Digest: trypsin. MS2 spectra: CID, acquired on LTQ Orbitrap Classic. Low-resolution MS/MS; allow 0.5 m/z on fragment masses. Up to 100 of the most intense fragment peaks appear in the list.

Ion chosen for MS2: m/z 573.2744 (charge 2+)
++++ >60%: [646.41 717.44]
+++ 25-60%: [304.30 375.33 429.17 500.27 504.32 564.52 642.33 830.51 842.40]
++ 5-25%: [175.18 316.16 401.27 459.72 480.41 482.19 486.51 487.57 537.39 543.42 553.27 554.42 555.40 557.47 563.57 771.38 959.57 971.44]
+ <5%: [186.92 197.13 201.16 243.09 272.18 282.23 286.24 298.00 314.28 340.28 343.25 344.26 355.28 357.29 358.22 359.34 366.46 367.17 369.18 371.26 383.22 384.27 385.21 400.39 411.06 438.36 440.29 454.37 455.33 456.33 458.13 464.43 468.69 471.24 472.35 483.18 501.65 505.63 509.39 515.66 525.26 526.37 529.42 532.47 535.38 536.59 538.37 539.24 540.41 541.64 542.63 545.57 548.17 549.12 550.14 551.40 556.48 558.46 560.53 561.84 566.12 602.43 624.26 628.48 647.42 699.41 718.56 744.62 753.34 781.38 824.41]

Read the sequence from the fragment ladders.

Precursor record: m/z 573.2744 | charge 2+ | neutral mass 1144.534 Da.

y-ion ladder, read starting at the C-terminus, from H2O plus a proton (19.018):
y1 175.18: +156.16 = R
y2 304.30: +129.12 = E
y3 375.33: +71.03 = A
y4 504.32: +128.99 = E
y6 646.41: +142.09 = possibly A + A
y7 717.44: +71.03 = A
y8 830.51: +113.07 = L/I
y9 959.57: +129.06 = E
Subtract the last y ion from the whole peptide (MH+): 185.97 = possibly W, or A + D, or E + G, or S + V

Series: b; read from: N-terminus; start: a proton (1.007):
b? 316.16: +315.15 = possibly E + W
b? 429.17: +113.01 = L/I
b? 500.27: +71.10 = A
b? 642.33: +142.06 = possibly A + A
b? 771.38: +129.05 = E
b? 842.40: +71.02 = A
b? 971.44: +129.04 = E
From the last b ion to the whole peptide (MH+, less water): 156.09 = R

Sequence with mass gaps: (185.97 Da)ELA(142.06 Da)EAER. Any L could be I.

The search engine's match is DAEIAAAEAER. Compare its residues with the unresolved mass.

DA weighs 186.064, for the gap of 185.97.
AA weighs 142.074, for the gap of 142.06.
Calculated mass 1144.536 Da; observed 1144.534 Da.

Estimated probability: 99%
Fragment ions: 175.18 [y1]; 286.24 [y2-H2O]; 304.30 [y2]; 316.16 [b3]; 357.29 [y3-H2O]; 375.33 [y3]; 401.27 [a4]; 429.17 [b4]; 480.41 [y9 2+]; 482.19 [b5-H2O]; 483.18 [b5-H2O 13C]; 500.27 [b5]; 504.32 [y4]; 553.27 [b6-H2O]; 564.52 [prec-H2O 2+]; 624.26 [b7-H2O]; 642.33 [b7]; 646.41 [y6]; 647.42 [y6 13C]; 699.41 [y7-H2O]; 717.44 [y7]; 718.56 [y7 13C]; 771.38 [b8]; 830.51 [y8]; 842.40 [b9]; 959.57 [y9]; 971.44 [b10]